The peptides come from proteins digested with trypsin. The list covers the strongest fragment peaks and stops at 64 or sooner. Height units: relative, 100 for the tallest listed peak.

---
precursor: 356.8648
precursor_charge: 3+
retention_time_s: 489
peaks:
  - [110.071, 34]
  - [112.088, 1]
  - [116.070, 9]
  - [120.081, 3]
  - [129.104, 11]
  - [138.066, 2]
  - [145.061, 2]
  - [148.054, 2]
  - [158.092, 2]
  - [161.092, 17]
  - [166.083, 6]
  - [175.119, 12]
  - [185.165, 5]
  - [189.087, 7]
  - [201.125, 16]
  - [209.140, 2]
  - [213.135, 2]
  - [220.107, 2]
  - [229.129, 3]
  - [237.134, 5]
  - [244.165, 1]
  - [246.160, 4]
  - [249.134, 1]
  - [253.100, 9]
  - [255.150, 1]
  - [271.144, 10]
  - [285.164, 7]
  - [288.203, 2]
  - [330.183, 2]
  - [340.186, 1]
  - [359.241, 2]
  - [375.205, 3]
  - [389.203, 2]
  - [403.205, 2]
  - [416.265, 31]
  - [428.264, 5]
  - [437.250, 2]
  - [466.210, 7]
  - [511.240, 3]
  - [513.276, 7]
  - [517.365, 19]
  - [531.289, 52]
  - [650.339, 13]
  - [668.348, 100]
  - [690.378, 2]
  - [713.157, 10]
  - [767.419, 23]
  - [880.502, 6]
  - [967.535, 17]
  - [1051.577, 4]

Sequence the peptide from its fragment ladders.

The uncharged mass of the precursor at m/z 356.8648 (3+) is 1067.573 Da.

The y series goes from the C-terminus, and its starting value is water plus a proton (19.018):
y1 175.119: +156.101 = R
y2 246.160: +71.041 = A
y3 359.241: +113.081 = L/I
y4 416.265: +57.024 = G
y5 531.289: +115.024 = D
y6 668.348: +137.059 = H
y7 767.419: +99.071 = V
y8 880.502: +113.083 = L/I
y9 967.535: +87.033 = S
What is left from the last y ion to MH+: 101.04 = T

The peptide matched here is TSLVHDGLAR; its mass is calculated as 1067.572 Da. These steps cannot tell L from I.

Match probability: 99%
Explained peaks:
110.071 imm H
112.088 imm R-17
158.092 y1-17
161.092 a2
175.119 y1
189.087 b2
201.125 internal SL
209.140 internal VH-28
229.129 y2-17
237.134 internal VH
246.160 y2
359.241 y3
375.205 y7-18^2
416.265 y4
437.250 internal SLVH
513.276 y5-18
531.289 y5
650.339 y6-18
668.348 y6
767.419 y7
880.502 y8
967.535 y9